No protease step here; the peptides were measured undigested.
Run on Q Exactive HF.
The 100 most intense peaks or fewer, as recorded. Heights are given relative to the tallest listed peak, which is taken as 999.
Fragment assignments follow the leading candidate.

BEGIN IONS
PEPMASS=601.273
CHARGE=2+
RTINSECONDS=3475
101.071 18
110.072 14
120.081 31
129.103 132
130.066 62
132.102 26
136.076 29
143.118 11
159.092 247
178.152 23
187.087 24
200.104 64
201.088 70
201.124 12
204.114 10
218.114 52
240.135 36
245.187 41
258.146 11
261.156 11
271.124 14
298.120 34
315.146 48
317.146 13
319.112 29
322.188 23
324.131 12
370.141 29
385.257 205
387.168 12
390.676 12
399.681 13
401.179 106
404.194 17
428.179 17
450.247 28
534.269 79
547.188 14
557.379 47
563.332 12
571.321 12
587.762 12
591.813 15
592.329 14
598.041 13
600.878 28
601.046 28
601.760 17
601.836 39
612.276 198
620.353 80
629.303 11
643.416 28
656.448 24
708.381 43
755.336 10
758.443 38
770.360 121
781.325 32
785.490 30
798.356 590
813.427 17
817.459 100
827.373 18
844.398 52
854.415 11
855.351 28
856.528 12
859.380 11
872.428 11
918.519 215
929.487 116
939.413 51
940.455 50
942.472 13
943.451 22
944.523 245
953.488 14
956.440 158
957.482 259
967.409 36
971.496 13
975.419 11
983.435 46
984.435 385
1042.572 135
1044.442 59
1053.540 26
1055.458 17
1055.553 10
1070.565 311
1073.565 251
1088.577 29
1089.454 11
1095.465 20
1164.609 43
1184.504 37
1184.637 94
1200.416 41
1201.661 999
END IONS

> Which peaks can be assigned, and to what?
immonium Q: 101.07
immonium W: 159.09
y2-H2O: 200.10
y2-NH3: 201.09
y2: 218.11
y3-NH3: 387.17
b6-H2O++: 390.68
b6++: 399.68
b3: 401.18
y3: 404.19
b5: 612.28
a6: 770.36
b6-NH3: 781.33
b6: 798.36
a7: 956.44
b7-NH3: 967.41
b7: 984.44
b8-NH3: 1095.47

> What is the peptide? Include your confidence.
REDPNWWQA
Estimated confidence: 98%
Probable second peptide in the scan: KEWDREILL, charge 2, m/z 601.33; its peaks: y1 132.10, y2 245.19, b2 258.15, y5 643.42, y6 758.44, b6 844.40, y7 944.52, b7 957.48, b8 1070.57, y8 1073.57